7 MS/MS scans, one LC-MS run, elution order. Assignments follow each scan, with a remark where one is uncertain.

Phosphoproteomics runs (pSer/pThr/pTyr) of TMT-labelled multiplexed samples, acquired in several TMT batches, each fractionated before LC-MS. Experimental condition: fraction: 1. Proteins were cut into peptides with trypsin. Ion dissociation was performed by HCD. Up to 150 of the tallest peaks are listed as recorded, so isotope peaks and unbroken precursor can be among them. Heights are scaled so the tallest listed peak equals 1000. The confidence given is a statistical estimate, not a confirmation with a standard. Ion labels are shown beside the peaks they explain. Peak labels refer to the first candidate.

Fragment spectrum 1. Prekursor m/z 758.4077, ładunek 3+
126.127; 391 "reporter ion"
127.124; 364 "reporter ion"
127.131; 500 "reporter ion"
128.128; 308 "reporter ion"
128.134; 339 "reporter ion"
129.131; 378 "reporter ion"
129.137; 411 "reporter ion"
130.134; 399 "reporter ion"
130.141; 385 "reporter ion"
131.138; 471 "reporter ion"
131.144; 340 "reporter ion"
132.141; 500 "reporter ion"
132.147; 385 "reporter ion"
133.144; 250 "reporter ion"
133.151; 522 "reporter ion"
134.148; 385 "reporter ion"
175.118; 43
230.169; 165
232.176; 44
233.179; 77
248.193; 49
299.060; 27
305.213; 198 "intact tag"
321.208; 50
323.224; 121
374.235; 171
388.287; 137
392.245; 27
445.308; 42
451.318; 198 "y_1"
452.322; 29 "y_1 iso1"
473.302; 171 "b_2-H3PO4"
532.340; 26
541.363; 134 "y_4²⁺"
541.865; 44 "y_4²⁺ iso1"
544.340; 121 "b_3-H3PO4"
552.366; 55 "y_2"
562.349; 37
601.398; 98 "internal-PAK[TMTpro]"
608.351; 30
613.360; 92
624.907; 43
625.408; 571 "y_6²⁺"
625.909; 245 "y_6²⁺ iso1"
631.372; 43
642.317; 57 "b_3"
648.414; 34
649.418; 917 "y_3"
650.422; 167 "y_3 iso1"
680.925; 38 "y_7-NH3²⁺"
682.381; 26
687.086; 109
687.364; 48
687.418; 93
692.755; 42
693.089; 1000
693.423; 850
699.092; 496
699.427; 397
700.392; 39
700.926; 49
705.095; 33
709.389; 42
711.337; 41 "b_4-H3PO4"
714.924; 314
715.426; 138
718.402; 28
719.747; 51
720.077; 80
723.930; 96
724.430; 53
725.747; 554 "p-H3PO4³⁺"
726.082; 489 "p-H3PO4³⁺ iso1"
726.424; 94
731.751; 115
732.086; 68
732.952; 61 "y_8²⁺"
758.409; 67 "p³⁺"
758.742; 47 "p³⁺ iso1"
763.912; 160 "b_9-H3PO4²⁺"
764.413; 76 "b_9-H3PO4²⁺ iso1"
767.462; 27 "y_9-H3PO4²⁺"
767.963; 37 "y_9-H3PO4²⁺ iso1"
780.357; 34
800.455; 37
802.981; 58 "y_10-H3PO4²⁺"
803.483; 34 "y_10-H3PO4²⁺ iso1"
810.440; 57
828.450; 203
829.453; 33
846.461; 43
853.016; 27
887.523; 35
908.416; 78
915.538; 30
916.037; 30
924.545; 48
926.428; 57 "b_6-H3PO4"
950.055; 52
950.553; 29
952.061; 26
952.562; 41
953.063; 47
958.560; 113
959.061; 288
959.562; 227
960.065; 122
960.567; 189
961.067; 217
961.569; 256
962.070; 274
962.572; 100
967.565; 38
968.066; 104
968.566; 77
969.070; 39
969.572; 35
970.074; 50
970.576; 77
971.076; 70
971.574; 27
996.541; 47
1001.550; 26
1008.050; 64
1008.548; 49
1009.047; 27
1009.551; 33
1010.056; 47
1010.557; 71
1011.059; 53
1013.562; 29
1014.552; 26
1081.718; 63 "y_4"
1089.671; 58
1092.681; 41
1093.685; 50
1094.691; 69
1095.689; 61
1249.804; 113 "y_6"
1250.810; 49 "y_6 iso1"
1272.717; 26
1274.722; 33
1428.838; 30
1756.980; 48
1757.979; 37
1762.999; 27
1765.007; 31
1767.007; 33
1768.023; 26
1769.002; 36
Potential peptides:
1. [TMTpro]-S[Phospho]VAS[Phospho]SQPAK[TMTpro]PTK[TMTpro] (55%)
2. [TMTpro]-S[Phospho]VASS[Phospho]QPAK[TMTpro]PTK[TMTpro] (35%)

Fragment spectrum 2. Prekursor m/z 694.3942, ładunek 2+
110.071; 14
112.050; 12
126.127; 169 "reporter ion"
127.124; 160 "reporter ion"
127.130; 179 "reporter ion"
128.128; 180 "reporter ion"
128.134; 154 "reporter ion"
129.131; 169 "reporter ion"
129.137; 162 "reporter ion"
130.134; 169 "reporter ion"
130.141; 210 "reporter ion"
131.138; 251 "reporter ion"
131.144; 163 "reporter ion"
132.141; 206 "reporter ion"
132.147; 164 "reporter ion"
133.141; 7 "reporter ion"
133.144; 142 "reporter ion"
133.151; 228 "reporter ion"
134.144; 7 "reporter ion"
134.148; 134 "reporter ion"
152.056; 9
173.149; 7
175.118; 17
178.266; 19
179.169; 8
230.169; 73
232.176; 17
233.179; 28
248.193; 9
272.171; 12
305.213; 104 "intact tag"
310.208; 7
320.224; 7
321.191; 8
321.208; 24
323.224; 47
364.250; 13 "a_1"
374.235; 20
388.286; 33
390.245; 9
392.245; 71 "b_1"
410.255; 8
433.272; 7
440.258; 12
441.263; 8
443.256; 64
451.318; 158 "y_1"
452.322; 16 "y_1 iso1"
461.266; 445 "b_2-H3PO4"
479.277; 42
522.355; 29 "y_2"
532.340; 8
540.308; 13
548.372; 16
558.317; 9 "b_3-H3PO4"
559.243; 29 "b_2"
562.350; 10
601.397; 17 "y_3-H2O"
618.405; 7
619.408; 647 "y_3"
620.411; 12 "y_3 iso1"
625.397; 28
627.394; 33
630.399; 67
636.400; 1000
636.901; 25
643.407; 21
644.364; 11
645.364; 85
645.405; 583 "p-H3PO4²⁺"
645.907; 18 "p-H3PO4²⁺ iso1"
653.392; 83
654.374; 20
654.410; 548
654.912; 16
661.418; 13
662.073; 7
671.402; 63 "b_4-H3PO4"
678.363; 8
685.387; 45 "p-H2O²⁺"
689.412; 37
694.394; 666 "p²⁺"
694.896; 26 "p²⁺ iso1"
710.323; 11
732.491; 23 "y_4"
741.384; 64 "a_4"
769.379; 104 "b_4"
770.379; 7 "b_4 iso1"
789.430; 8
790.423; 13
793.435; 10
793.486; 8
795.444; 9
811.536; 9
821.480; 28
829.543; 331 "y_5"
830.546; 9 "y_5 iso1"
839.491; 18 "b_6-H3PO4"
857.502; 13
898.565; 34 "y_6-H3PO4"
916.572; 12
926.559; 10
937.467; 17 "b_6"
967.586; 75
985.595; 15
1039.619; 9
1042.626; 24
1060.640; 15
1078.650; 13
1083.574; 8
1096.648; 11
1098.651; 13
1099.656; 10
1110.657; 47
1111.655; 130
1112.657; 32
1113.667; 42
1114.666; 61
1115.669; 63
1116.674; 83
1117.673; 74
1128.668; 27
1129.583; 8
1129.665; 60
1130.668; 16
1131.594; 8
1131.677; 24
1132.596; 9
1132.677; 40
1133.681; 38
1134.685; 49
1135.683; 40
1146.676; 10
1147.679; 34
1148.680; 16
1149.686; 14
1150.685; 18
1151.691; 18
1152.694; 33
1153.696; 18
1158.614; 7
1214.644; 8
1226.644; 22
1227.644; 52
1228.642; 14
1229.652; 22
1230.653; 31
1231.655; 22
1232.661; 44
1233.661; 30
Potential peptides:
1. [TMTpro]-SS[Phospho]PLPAK[TMTpro] (95%)

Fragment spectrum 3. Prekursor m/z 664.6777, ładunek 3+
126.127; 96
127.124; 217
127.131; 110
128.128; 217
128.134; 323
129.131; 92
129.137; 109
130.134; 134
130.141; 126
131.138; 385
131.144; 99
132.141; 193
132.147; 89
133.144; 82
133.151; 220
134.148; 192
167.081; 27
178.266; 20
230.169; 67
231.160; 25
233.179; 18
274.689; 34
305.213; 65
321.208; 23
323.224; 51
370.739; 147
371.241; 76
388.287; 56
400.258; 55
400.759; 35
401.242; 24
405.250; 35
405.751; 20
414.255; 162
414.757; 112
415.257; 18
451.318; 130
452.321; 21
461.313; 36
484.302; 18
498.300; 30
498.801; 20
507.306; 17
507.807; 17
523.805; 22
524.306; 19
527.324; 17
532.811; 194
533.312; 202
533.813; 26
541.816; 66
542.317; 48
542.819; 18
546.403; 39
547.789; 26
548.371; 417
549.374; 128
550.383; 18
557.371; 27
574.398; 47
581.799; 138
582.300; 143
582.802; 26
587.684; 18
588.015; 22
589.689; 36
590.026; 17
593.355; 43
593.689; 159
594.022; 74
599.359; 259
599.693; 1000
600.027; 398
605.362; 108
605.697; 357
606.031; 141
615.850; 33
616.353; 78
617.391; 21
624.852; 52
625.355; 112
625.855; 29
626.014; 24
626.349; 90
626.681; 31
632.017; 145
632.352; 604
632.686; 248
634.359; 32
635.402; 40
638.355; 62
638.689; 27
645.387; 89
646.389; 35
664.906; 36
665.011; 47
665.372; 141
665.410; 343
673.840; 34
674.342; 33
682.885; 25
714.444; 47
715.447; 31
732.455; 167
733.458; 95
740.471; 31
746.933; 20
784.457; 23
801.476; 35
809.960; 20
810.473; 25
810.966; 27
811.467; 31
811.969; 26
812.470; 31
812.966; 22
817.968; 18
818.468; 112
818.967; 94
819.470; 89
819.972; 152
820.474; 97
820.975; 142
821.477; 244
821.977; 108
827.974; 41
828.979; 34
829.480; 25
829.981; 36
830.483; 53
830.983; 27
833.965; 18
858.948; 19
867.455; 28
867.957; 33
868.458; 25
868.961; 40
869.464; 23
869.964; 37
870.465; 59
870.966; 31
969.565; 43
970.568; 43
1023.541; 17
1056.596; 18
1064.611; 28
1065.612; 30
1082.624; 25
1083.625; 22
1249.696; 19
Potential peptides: none found

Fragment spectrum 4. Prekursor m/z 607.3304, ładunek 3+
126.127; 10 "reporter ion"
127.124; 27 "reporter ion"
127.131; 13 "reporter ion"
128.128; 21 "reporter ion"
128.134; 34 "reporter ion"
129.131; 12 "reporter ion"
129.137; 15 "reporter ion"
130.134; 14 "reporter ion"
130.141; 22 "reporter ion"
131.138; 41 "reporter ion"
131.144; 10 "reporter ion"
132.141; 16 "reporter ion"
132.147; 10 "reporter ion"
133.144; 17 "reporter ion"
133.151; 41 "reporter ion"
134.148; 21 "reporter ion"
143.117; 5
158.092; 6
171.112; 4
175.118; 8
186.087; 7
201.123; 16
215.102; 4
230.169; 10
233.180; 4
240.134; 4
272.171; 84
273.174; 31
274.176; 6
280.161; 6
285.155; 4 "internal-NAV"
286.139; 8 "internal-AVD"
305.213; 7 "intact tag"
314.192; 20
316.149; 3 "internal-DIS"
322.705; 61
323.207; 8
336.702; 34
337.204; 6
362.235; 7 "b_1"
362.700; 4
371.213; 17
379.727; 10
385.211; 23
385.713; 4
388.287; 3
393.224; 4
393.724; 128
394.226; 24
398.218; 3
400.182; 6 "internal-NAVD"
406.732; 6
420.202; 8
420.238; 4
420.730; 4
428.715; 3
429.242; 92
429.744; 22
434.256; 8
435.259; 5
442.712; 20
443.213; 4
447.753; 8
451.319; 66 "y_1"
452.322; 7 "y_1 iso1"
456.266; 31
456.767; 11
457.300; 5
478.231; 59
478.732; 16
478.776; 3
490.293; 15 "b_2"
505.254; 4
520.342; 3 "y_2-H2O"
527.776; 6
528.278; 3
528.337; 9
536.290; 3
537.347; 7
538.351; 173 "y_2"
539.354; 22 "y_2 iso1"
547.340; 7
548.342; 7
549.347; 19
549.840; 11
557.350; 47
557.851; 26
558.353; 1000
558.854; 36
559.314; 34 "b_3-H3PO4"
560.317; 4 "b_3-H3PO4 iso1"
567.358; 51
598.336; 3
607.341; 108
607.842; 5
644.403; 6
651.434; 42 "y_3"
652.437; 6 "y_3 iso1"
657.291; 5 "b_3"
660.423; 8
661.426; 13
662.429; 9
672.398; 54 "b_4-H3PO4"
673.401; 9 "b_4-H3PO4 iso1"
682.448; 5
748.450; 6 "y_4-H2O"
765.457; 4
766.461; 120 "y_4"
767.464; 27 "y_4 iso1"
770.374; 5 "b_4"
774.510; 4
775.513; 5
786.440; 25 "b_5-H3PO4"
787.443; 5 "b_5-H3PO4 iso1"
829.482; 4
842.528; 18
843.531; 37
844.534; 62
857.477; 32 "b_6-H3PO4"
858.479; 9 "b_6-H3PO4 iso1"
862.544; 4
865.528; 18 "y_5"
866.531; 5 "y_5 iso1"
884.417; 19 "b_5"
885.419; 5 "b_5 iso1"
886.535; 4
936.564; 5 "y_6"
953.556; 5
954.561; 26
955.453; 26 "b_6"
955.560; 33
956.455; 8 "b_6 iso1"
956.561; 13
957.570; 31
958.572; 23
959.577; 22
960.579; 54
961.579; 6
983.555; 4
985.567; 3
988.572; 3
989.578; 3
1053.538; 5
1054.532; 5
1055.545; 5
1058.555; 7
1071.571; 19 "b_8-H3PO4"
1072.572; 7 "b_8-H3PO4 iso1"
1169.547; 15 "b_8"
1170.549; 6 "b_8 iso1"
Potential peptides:
1. [TMTpro]-GQS[Phospho]LNAVDISK[TMTpro] (98%)

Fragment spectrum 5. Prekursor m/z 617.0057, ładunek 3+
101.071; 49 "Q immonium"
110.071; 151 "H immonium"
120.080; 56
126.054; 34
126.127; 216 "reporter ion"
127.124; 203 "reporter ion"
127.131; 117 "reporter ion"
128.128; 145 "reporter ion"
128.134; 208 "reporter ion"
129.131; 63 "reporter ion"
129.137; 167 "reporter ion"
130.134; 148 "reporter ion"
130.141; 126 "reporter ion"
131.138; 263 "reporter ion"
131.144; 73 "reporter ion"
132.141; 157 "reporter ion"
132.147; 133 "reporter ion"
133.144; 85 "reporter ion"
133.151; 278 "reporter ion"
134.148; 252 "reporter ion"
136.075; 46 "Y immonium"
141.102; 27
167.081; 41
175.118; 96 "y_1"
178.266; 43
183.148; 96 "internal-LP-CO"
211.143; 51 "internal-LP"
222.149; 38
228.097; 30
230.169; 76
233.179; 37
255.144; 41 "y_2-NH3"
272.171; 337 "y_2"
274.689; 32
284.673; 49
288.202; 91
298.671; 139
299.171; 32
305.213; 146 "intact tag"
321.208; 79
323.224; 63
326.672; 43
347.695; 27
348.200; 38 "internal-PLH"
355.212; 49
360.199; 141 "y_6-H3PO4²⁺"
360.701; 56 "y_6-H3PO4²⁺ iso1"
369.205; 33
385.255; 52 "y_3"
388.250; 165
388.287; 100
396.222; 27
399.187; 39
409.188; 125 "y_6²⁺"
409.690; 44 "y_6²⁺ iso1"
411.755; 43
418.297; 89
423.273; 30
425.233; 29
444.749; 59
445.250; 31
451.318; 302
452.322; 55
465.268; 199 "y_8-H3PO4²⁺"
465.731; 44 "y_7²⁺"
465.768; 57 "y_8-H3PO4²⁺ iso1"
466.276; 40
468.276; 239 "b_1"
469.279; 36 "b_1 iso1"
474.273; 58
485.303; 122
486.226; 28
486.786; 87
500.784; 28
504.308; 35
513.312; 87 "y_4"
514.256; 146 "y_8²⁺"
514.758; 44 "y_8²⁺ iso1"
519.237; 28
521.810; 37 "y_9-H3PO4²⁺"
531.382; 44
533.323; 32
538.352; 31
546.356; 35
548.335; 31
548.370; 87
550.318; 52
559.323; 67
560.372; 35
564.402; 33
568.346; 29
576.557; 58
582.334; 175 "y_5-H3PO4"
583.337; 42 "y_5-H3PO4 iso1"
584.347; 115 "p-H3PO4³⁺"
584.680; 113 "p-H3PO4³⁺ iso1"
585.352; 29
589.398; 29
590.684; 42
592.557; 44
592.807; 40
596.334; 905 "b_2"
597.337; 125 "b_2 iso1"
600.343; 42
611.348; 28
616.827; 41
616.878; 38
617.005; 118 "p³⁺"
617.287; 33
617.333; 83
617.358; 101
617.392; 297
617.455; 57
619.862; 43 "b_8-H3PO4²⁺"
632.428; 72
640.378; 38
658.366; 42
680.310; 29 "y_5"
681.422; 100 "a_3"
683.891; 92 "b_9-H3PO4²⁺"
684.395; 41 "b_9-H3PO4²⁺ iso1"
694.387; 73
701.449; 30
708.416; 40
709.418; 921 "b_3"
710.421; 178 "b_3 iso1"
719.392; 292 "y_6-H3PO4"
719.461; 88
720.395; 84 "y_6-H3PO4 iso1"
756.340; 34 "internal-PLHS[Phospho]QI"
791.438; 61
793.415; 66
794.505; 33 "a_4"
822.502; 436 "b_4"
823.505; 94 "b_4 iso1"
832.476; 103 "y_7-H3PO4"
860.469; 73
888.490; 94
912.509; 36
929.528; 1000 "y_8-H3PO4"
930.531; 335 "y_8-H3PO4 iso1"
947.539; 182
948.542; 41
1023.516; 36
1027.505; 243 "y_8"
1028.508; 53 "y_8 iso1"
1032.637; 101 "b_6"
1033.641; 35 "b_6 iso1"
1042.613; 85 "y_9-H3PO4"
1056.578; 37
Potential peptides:
1. [TMTpro]-YQILPLHS[Phospho]QIPR (99%)

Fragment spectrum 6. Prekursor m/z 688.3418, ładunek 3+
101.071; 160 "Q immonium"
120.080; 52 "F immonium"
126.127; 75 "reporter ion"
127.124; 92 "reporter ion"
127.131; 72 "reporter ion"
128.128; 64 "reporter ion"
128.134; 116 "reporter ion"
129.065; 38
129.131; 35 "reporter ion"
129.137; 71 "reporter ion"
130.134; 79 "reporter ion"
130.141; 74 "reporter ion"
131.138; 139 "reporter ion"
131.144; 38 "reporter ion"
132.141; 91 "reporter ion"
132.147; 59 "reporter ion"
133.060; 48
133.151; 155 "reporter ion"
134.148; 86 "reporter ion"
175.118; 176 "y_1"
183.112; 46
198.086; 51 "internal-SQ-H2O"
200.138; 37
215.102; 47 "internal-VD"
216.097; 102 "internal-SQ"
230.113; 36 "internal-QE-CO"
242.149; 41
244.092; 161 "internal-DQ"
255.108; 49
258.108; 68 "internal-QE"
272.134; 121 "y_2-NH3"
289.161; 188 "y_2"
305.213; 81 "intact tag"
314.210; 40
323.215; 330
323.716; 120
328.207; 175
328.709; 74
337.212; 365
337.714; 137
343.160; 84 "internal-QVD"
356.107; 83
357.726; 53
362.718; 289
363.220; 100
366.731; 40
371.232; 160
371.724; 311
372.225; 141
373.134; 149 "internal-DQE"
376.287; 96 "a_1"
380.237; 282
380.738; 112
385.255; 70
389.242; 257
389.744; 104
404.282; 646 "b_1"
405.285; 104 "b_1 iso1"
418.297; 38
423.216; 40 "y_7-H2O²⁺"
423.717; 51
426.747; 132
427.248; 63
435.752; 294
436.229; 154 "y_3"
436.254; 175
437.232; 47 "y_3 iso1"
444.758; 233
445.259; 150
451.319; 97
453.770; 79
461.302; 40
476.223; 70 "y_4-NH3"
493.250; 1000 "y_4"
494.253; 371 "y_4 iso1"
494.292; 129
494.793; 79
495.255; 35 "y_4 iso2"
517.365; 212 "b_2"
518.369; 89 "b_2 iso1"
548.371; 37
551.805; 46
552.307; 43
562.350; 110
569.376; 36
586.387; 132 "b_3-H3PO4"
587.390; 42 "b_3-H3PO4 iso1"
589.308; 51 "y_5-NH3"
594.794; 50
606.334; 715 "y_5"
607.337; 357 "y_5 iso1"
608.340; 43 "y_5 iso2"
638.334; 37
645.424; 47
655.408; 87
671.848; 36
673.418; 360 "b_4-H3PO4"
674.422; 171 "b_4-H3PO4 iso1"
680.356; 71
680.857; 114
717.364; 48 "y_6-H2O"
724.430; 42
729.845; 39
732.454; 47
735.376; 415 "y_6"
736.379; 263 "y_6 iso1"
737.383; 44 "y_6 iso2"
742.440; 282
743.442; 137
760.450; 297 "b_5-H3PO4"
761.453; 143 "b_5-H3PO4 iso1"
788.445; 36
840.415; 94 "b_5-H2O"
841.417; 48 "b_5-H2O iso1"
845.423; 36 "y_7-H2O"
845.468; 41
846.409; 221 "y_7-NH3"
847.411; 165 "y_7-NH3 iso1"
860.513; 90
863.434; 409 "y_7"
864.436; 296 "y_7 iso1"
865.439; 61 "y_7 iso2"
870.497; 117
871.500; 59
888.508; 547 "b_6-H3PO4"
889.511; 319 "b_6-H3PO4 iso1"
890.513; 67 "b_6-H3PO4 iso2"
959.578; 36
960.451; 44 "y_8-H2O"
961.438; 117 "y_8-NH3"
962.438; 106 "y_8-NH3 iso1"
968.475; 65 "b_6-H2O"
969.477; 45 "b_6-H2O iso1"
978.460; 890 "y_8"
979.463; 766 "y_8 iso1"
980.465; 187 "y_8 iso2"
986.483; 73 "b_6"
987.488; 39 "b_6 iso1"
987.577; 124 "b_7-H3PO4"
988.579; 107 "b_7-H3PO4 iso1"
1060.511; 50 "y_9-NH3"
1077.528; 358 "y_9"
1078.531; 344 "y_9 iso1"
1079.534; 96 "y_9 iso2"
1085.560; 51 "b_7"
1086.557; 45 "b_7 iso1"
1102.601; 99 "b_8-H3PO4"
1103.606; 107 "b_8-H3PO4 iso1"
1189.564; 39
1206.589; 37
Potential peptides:
1. [TMTpro]-VIS[Phospho]SSQVDQEIGFNR (85%)
2. [TMTpro]-VISS[Phospho]SQVDQEIGFNR (15%)

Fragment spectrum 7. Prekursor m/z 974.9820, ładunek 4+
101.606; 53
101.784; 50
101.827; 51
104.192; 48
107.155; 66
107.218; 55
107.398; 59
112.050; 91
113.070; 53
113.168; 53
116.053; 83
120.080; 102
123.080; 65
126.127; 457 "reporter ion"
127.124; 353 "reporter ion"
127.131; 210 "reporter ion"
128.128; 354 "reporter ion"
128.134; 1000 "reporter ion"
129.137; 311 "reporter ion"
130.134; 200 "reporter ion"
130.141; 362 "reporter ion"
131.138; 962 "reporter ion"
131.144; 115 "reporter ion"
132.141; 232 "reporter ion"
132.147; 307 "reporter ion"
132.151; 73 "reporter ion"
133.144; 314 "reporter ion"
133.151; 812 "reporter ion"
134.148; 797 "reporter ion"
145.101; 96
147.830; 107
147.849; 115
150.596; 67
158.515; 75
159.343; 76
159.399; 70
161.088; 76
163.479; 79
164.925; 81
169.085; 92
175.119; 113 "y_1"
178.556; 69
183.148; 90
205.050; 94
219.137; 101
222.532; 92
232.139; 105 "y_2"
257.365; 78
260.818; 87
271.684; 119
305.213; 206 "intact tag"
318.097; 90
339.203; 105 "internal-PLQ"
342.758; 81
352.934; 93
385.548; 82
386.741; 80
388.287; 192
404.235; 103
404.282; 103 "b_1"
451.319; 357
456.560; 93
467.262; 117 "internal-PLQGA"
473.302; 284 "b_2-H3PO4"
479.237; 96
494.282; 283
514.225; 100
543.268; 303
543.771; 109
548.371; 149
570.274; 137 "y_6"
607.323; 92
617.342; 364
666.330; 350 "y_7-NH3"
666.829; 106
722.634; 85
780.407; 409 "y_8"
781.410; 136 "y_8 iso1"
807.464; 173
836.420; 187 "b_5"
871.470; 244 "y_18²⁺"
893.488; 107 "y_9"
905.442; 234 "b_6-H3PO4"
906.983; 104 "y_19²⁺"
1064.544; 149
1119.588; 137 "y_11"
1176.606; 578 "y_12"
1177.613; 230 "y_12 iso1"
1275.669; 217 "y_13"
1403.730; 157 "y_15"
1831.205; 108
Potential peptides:
1. [TMTpro]-VS[Phospho]PPAS[Phospho]PTLDVELGAGEAPLQGAVGPELPLGGSHGR (90%)